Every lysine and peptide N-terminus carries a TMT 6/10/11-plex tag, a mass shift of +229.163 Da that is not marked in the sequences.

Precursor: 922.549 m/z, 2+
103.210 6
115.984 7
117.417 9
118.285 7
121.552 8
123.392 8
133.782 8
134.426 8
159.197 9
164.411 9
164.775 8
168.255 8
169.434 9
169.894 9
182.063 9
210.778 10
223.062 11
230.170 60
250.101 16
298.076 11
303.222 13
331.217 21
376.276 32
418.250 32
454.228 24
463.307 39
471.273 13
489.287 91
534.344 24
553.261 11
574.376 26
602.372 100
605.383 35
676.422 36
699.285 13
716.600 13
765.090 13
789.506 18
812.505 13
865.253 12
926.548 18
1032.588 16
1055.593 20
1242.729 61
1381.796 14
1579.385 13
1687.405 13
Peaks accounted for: y1 +K at 376.276, y2 +S at 463.307, y3 +A at 534.344, y4 +A at 605.383, y5 +A at 676.422, y6 +I at 789.506, y8 +NE at 1032.588, y10 +PI at 1242.729, b1 +T at 331.217, b2 +S at 418.250, b3 +A at 489.287, b4 +L at 602.372, b6 +PI at 812.505, b7 +N at 926.548, b8 +E at 1055.593, b12 at 1381.796, b3-H2O at 471.273, a1 at 303.222, a4 at 574.376, internal PINE at 454.228, tag ion at 230.170
Candidate peptides:
#1 TSALPINEIAAASK, 0.99
PTMs: only the fixed ones
Formula: C76[13C]8H144N18[15N]2O25
Calculated mass: 1843.0821 Da
Cleavages seen: 12 of 13
Organism: Canis lupus
Observed mass: 1843.083 Da
Order taken from the database: P5-I6

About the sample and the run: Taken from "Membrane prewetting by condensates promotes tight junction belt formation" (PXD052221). In terms of species, the sample is from Canis lupus familiaris. The sample: strain: MDCK-II. Digestion enzyme: trypsin. Tandem mass spectra were obtained on Orbitrap Fusion Lumos.